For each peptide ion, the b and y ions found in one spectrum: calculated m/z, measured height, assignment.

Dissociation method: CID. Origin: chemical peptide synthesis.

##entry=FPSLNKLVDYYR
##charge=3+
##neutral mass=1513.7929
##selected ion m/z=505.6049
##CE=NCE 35
| M/Z | I(rel) | ion |
| ----- | ----- | ----- |
| 175.119 | 9 | y1 |
| 245.128 | 143 | b2 |
| 251.126 | 7 | y3^2+ |
| 308.640 | 10 | y4^2+ |
| 332.160 | 10 | b3 |
| 338.182 | 24 | y2 |
| 344.195 | 7 | b6^2+ |
| 358.174 | 21 | y5^2+ |
| 400.737 | 49 | b7^2+ |
| 414.716 | 20 | y6^2+ |
| 445.245 | 11 | b4 |
| 450.271 | 72 | b8^2+ |
| 478.764 | 24 | y7^2+ |
| 501.246 | 90 | y3 |
| 535.785 | 72 | y8^2+ |
| 559.287 | 11 | b5 |
| 589.316 | 4 | b10^2+ |
| 592.327 | 68 | y9^2+ |
| 616.273 | 217 | y4 |
| 635.843 | 999 | y10^2+ |
| 684.370 | 423 | y11^2+ |
| 687.382 | 49 | b6 |
| 715.341 | 129 | y5 |
| 800.466 | 17 | b7 |
| 828.425 | 27 | y6 |
| 899.535 | 5 | b8 |
| 956.520 | 5 | y7 |
| 1014.562 | 1 | b9 |
| 1070.563 | 2 | y8 |
| 1177.625 | 1 | b10 |
| 1183.647 | 1 | y9 |

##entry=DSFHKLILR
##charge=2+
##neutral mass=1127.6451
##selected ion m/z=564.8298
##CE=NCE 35
| M/Z | I(rel) | ion |
| ----- | ----- | ----- |
| 175.119 | 78 | y1 |
| 203.066 | 6 | b2 |
| 244.100 | 1 | b4^2+ |
| 288.203 | 90 | y2 |
| 308.148 | 2 | b5^2+ |
| 321.737 | 13 | y5^2+ |
| 350.135 | 3 | b3 |
| 390.266 | 661 | y6^2+ |
| 401.287 | 212 | y3 |
| 421.232 | 8 | b7^2+ |
| 463.800 | 336 | y7^2+ |
| 477.774 | 16 | b8^2+ |
| 487.194 | 201 | b4 |
| 507.316 | 999 | y8^2+ |
| 514.371 | 655 | y4 |
| 615.289 | 157 | b5 |
| 642.466 | 693 | y5 |
| 728.373 | 82 | b6 |
| 779.525 | 256 | y6 |
| 841.457 | 66 | b7 |
| 926.593 | 24 | y7 |
| 954.541 | 92 | b8 |
| 1013.625 | 1 | y8 |

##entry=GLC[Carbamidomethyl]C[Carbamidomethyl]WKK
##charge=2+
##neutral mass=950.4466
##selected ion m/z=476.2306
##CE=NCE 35
| M/Z | I(rel) | ion |
| ----- | ----- | ----- |
| 147.113 | 92 | y1 |
| 171.113 | 77 | b2 |
| 275.208 | 64 | y2 |
| 311.163 | 7 | y4^2+ |
| 331.143 | 88 | b3 |
| 391.178 | 999 | y5^2+ |
| 403.178 | 22 | b6^2+ |
| 447.720 | 521 | y6^2+ |
| 461.287 | 126 | y3 |
| 491.174 | 32 | b4 |
| 621.318 | 334 | y4 |
| 677.253 | 161 | b5 |
| 781.348 | 712 | y5 |
| 805.348 | 91 | b6 |
| 894.432 | 3 | y6 |

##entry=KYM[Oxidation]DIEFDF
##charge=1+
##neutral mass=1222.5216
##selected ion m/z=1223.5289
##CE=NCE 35
| M/Z | I(rel) | ion |
| ----- | ----- | ----- |
| 428.182 | 10 | y3 |
| 439.201 | 50 | b3 |
| 554.228 | 130 | b4 |
| 557.224 | 27 | y4 |
| 667.312 | 207 | b5 |
| 670.308 | 8 | y5 |
| 785.335 | 8 | y6 |
| 796.355 | 242 | b6 |
| 932.371 | 26 | y7 |
| 943.423 | 328 | b7 |
| 1058.450 | 999 | b8 |
| 1095.434 | 74 | y8 |

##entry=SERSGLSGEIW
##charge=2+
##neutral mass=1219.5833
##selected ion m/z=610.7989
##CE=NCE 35
| M/Z | I(rel) | ion |
| ----- | ----- | ----- |
| 205.097 | 603 | y1 |
| 217.082 | 29 | b2 |
| 259.122 | 3 | b5^2+ |
| 318.181 | 119 | y2 |
| 359.180 | 6 | b7^2+ |
| 373.183 | 44 | b3 |
| 447.224 | 7 | y3 |
| 452.212 | 96 | b9^2+ |
| 460.215 | 16 | b4 |
| 504.245 | 75 | y4 |
| 508.754 | 292 | b10^2+ |
| 517.237 | 47 | b5 |
| 567.283 | 24 | y10^2+ |
| 630.321 | 45 | b6 |
| 717.353 | 187 | b7 |
| 761.383 | 7 | y7 |
| 774.374 | 13 | b8 |
| 848.415 | 8 | y8 |
| 903.417 | 214 | b9 |
| 1004.516 | 6 | y9 |
| 1016.501 | 999 | b10 |

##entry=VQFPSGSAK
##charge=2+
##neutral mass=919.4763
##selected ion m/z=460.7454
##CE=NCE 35
| M/Z | I(rel) | ion |
| ----- | ----- | ----- |
| 147.113 | 1 | y1 |
| 218.150 | 2 | y2 |
| 225.121 | 1 | y5^2+ |
| 228.134 | 368 | b2 |
| 273.648 | 7 | y6^2+ |
| 305.182 | 1 | y3 |
| 347.182 | 12 | y7^2+ |
| 362.203 | 3 | y4 |
| 375.203 | 184 | b3 |
| 411.211 | 52 | y8^2+ |
| 449.235 | 8 | y5 |
| 472.255 | 1 | b4 |
| 546.288 | 312 | y6 |
| 559.287 | 1 | b5 |
| 616.309 | 3 | b6 |
| 693.357 | 999 | y7 |
| 703.341 | 15 | b7 |
| 774.378 | 3 | b8 |
| 821.415 | 8 | y8 |

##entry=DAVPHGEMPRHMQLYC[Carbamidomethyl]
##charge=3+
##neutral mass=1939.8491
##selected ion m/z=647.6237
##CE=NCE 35
| M/Z | I(rel) | ion |
| ----- | ----- | ----- |
| 187.071 | 16 | b2 |
| 286.140 | 37 | b3 |
| 289.140 | 2 | b6^2+ |
| 342.112 | 77 | y2 |
| 383.193 | 1 | b4 |
| 419.182 | 1 | b8^2+ |
| 426.181 | 1 | y6^2+ |
| 455.196 | 30 | y3 |
| 504.231 | 5 | y7^2+ |
| 520.251 | 42 | b5 |
| 545.759 | 3 | b10^2+ |
| 552.758 | 314 | y8^2+ |
| 577.273 | 12 | b6 |
| 583.254 | 21 | y4 |
| 614.288 | 44 | b11^2+ |
| 618.278 | 38 | y9^2+ |
| 679.808 | 29 | b12^2+ |
| 682.799 | 6 | y10^2+ |
| 706.315 | 22 | b7 |
| 711.310 | 47 | y11^2+ |
| 714.295 | 14 | y5 |
| 743.838 | 190 | b13^2+ |
| 779.839 | 42 | y12^2+ |
| 800.380 | 330 | b14^2+ |
| 828.366 | 999 | y13^2+ |
| 837.356 | 7 | b8 |
| 851.354 | 13 | y6 |
| 877.900 | 36 | y14^2+ |
| 881.911 | 624 | b15^2+ |
| 913.418 | 2 | y15^2+ |
| 934.409 | 1 | b9 |
| 1007.455 | 2 | y7 |
| 1090.510 | 1 | b10 |
| 1104.508 | 4 | y8 |
| 1227.569 | 1 | b11 |
| 1235.548 | 1 | y9 |
| 1358.609 | 1 | b12 |
| 1421.612 | 4 | y11 |
| 1486.668 | 1 | b13 |

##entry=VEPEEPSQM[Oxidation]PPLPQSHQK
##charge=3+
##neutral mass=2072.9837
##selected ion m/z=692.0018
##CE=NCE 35
| M/Z | I(rel) | ion |
| ----- | ----- | ----- |
| 229.118 | 41 | b2 |
| 250.135 | 1 | y4^2+ |
| 275.171 | 5 | y2 |
| 326.171 | 2 | b3 |
| 419.233 | 1 | y7^2+ |
| 455.214 | 6 | b4 |
| 499.262 | 2 | y4 |
| 516.285 | 23 | y9^2+ |
| 584.256 | 54 | b5 |
| 589.803 | 4 | y10^2+ |
| 627.321 | 21 | y5 |
| 653.832 | 10 | y11^2+ |
| 681.309 | 5 | b6 |
| 697.348 | 1 | y12^2+ |
| 724.374 | 8 | y6 |
| 745.875 | 284 | y13^2+ |
| 768.341 | 3 | b7 |
| 810.396 | 76 | y14^2+ |
| 837.458 | 1 | y7 |
| 874.917 | 19 | y15^2+ |
| 896.400 | 2 | b8 |
| 900.417 | 1 | b16^2+ |
| 923.444 | 999 | y16^2+ |
| 934.510 | 2 | y8 |
| 987.965 | 4 | y17^2+ |
| 1031.563 | 3 | y9 |
| 1043.435 | 5 | b9 |
| 1140.488 | 1 | b10 |
| 1178.599 | 1 | y10 |
| 1237.541 | 3 | b11 |
| 1350.625 | 1 | b12 |

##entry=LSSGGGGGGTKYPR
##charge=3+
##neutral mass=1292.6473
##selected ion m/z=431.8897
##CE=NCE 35
| M/Z | I(rel) | ion |
| ----- | ----- | ----- |
| 175.119 | 10 | y1 |
| 201.123 | 150 | b2 |
| 218.121 | 2 | y3^2+ |
| 272.172 | 5 | y2 |
| 282.169 | 2 | y4^2+ |
| 288.155 | 7 | b3 |
| 345.177 | 11 | b4 |
| 361.203 | 5 | y6^2+ |
| 389.714 | 5 | y7^2+ |
| 402.198 | 9 | b5 |
| 418.225 | 14 | y8^2+ |
| 435.235 | 4 | y3 |
| 446.735 | 33 | y9^2+ |
| 459.220 | 3 | b6 |
| 475.246 | 57 | y10^2+ |
| 503.757 | 279 | y11^2+ |
| 511.749 | 4 | b12^2+ |
| 516.241 | 6 | b7 |
| 547.273 | 999 | y12^2+ |
| 560.275 | 5 | b13^2+ |
| 563.330 | 12 | y4 |
| 573.263 | 77 | b8 |
| 590.789 | 286 | y13^2+ |
| 630.284 | 4 | b9 |
| 664.378 | 1 | y5 |
| 721.399 | 1 | y6 |
| 731.332 | 1 | b10 |
| 778.421 | 1 | y7 |
| 859.427 | 1 | b11 |
| 892.464 | 1 | y9 |

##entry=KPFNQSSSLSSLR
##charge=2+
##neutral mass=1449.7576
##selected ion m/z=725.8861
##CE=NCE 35
| M/Z | I(rel) | ion |
| ----- | ----- | ----- |
| 226.155 | 66 | b2 |
| 288.203 | 19 | y2 |
| 373.223 | 45 | b3 |
| 375.211 | 52 | y7^2+ |
| 375.235 | 52 | y3 |
| 395.198 | 2 | b7^2+ |
| 462.267 | 139 | y4 |
| 482.757 | 7 | y9^2+ |
| 487.266 | 76 | b4 |
| 495.256 | 7 | b9^2+ |
| 575.351 | 86 | y5 |
| 582.288 | 13 | b11^2+ |
| 613.312 | 30 | y11^2+ |
| 615.325 | 45 | b5 |
| 661.839 | 999 | y12^2+ |
| 662.383 | 999 | y6 |
| 702.357 | 69 | b6 |
| 749.415 | 254 | y7 |
| 789.389 | 21 | b7 |
| 836.447 | 601 | y8 |
| 876.421 | 23 | b8 |
| 964.506 | 287 | y9 |
| 989.505 | 51 | b9 |
| 1076.537 | 36 | b10 |
| 1078.549 | 917 | y10 |
| 1163.569 | 19 | b11 |
| 1225.617 | 445 | y11 |
| 1276.653 | 57 | b12 |
| 1322.670 | 327 | y12 |

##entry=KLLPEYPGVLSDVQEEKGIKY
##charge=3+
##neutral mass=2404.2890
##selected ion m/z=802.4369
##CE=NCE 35
| M/Z | I(rel) | ion |
| ----- | ----- | ----- |
| 240.644 | 1 | y4^2+ |
| 242.186 | 9 | b2 |
| 291.186 | 1 | b5^2+ |
| 310.176 | 49 | y2 |
| 355.270 | 71 | b3 |
| 369.213 | 7 | y6^2+ |
| 372.718 | 2 | b6^2+ |
| 421.245 | 1 | b7^2+ |
| 423.260 | 7 | y3 |
| 449.755 | 2 | b8^2+ |
| 452.323 | 6 | b4 |
| 480.282 | 23 | y4 |
| 497.764 | 8 | y8^2+ |
| 499.289 | 11 | b9^2+ |
| 547.298 | 49 | y9^2+ |
| 555.832 | 9 | b10^2+ |
| 581.366 | 14 | b5 |
| 599.348 | 4 | b11^2+ |
| 608.377 | 38 | y5 |
| 648.328 | 26 | y11^2+ |
| 656.861 | 13 | b12^2+ |
| 704.870 | 21 | y12^2+ |
| 706.395 | 8 | b13^2+ |
| 737.419 | 40 | y6 |
| 744.429 | 74 | b6 |
| 754.404 | 6 | y13^2+ |
| 770.424 | 21 | b14^2+ |
| 831.441 | 112 | y15^2+ |
| 834.946 | 25 | b15^2+ |
| 841.482 | 4 | b7 |
| 866.462 | 49 | y7 |
| 898.503 | 22 | b8 |
| 899.467 | 30 | b16^2+ |
| 912.973 | 92 | y16^2+ |
| 963.515 | 10 | b17^2+ |
| 977.494 | 44 | y17^2+ |
| 992.025 | 58 | b18^2+ |
| 994.520 | 59 | y8 |
| 997.572 | 65 | b9 |
| 1026.020 | 999 | y18^2+ |
| 1048.567 | 381 | b19^2+ |
| 1082.562 | 307 | y19^2+ |
| 1093.589 | 24 | y9 |
| 1110.656 | 35 | b10 |
| 1112.615 | 78 | b20^2+ |
| 1139.104 | 185 | y20^2+ |
| 1197.688 | 11 | b11 |
| 1208.616 | 18 | y10 |
| 1295.648 | 39 | y11 |
| 1312.715 | 32 | b12 |
| 1408.732 | 16 | y12 |
| 1411.783 | 13 | b13 |
| 1507.800 | 1 | y13 |
| 1539.842 | 6 | b14 |
| 1564.822 | 1 | y14 |
| 1661.875 | 18 | y15 |
| 1668.884 | 4 | b15 |
| 1797.927 | 1 | b16 |

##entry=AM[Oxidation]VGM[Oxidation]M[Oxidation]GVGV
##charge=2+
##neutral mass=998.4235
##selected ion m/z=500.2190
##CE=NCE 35
| M/Z | I(rel) | ion |
| ----- | ----- | ----- |
| 175.108 | 340 | y2 |
| 219.080 | 61 | b2 |
| 274.176 | 180 | y3 |
| 318.148 | 78 | b3 |
| 331.198 | 65 | y4 |
| 375.170 | 67 | b4 |
| 478.233 | 302 | y5 |
| 522.205 | 144 | b5 |
| 625.268 | 37 | y6 |
| 669.240 | 130 | b6 |
| 682.290 | 133 | y7 |
| 726.262 | 95 | b7 |
| 781.358 | 32 | y8 |
| 825.330 | 999 | b8 |
| 882.352 | 197 | b9 |

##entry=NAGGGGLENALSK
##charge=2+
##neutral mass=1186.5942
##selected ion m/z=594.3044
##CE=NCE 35
| M/Z | I(rel) | ion |
| ----- | ----- | ----- |
| 186.087 | 138 | b2 |
| 234.145 | 166 | y2 |
| 243.109 | 61 | b3 |
| 300.130 | 81 | b4 |
| 347.229 | 95 | y3 |
| 357.152 | 44 | b5 |
| 387.721 | 2 | y7^2+ |
| 414.173 | 33 | b6 |
| 418.266 | 68 | y4 |
| 444.743 | 18 | y9^2+ |
| 473.254 | 10 | y10^2+ |
| 501.764 | 351 | y11^2+ |
| 527.257 | 127 | b7 |
| 532.309 | 218 | y5 |
| 537.283 | 263 | y12^2+ |
| 656.300 | 68 | b8 |
| 661.352 | 500 | y6 |
| 770.343 | 35 | b9 |
| 774.436 | 132 | y7 |
| 831.457 | 235 | y8 |
| 841.380 | 46 | b10 |
| 888.479 | 298 | y9 |
| 945.500 | 335 | y10 |
| 954.464 | 174 | b11 |
| 1002.521 | 999 | y11 |
| 1041.496 | 57 | b12 |
| 1073.559 | 4 | y12 |